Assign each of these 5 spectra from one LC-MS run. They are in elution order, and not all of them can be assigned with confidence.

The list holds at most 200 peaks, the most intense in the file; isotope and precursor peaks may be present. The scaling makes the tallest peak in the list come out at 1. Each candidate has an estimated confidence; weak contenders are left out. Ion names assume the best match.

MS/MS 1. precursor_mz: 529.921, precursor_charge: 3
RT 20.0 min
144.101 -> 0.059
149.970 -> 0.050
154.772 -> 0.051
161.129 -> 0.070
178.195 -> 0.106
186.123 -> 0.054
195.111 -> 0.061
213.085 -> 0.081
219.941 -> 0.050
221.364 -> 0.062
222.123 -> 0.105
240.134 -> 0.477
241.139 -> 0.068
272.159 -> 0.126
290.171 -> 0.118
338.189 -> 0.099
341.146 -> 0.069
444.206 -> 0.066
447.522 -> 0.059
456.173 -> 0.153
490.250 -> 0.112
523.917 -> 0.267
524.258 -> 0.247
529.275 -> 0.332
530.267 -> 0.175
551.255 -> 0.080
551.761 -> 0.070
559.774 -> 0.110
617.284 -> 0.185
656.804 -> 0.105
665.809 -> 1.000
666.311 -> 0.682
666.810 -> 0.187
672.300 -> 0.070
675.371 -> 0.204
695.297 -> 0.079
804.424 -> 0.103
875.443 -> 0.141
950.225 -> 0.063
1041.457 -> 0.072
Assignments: nothing assigned
Possible sequences: unknown

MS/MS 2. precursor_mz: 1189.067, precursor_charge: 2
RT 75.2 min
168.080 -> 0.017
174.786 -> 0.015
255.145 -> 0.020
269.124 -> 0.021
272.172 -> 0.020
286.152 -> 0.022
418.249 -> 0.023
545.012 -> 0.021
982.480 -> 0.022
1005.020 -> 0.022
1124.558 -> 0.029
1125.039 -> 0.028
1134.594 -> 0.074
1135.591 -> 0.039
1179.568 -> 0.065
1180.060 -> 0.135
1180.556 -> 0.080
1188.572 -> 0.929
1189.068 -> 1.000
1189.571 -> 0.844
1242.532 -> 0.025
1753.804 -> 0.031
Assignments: [(272.17, "y2 +PR"), (1134.59, "y10"), (286.15, "b2 +ER"), (1242.53, "b10"), (255.15, "y2-17"), (269.12, "b2-17"), (1179.57, "prec-18^2"), (1180.06, "prec-17^2"), (1188.57, "prec^2"), (1135.59, "y10 iso1"), (1180.56, "prec-17^2 iso1"), (1189.07, "prec^2 iso1"), (1189.57, "prec^2 iso2")]
Possible sequences: {"ERPQLAEC[Carbamidomethyl]EEPSIYSPAFPR with an M+1 precursor": 0.60}

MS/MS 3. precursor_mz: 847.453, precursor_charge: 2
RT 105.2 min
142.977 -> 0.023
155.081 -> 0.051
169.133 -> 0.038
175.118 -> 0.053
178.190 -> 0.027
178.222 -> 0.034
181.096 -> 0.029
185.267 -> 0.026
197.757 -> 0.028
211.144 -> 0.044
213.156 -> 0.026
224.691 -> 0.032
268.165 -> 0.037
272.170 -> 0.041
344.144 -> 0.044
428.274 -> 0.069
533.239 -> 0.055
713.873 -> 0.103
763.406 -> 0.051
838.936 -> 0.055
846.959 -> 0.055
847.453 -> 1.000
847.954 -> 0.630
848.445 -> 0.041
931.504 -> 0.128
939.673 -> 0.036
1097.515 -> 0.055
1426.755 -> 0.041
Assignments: [(175.12, "y1 +R"), (272.17, "y2 +P"), (428.27, "y3 +R"), (931.50, "y8"), (1426.76, "y13"), (713.87, "y13^2"), (155.08, "b2 +PG"), (268.17, "b3 +L"), (763.41, "b8"), (838.94, "prec-17^2"), (847.45, "prec^2"), (211.14, "int(LP)"), (847.95, "prec^2 iso1")]
Possible sequences: {"PGLPSPVDFLAGDRPR": 0.90}

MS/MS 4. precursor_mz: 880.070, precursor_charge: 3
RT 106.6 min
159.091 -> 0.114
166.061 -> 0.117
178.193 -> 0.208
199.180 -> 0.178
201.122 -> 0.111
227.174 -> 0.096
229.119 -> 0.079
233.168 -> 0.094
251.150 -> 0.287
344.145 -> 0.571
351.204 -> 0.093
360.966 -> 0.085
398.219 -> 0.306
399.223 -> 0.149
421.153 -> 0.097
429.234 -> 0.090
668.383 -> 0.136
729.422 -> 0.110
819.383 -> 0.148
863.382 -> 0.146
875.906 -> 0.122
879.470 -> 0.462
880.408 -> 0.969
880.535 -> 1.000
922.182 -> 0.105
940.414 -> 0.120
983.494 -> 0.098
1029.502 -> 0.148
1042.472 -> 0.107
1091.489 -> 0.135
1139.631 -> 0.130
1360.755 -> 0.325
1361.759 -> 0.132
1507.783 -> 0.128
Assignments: [(819.38, "y8"), (875.91, "y16^2"), (229.12, "b2 +LD"), (344.15, "b3 +D"), (201.12, "a2"), (159.09, "Imm-W")]
Possible sequences: {"LDDLWEDITHSLHDQGHSHLGDP with an M+1 precursor": 0.60}

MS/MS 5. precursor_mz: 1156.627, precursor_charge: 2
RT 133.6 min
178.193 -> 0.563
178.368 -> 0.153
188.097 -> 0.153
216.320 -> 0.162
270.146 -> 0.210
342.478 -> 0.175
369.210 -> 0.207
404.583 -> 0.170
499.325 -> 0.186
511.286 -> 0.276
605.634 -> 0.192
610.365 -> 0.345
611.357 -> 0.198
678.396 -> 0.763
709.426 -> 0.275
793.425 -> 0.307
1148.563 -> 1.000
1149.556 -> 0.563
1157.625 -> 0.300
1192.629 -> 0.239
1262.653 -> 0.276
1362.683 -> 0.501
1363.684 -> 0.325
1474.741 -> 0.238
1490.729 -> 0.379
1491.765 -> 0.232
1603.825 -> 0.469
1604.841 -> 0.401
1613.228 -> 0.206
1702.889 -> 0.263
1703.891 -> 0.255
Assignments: [(678.40, "y5"), (793.43, "y6 +N[Deamidated]"), (1148.56, "y9 +PEE"), (1362.68, "y11 +TL"), (1490.73, "y12 +Q"), (1603.83, "y13 +L"), (1702.89, "y14 +V"), (369.21, "b4"), (610.37, "b6 +LQ"), (709.43, "b7 +V"), (270.15, "int(PAT)"), (511.29, "int(PATLQ)"), (1363.68, "y11 iso1"), (1604.84, "y13 iso1"), (1703.89, "y14 iso1")]
Possible sequences: {"VPATLQVLQTLPEEN[Deamidated]YQVLR": 0.90}

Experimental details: Origin (species): Homo sapiens. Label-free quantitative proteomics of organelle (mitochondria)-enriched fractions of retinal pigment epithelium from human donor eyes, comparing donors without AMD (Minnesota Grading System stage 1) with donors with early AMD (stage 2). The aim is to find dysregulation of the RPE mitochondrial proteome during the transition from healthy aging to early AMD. Recorded for this sample: material: retinal pigment epithelium, organelle-enriched fraction; clinical group: no AMD (Minnesota Grading System stage 1). The enzyme used for digestion was trypsin. Instrument of acquisition: Orbitrap Fusion Lumos.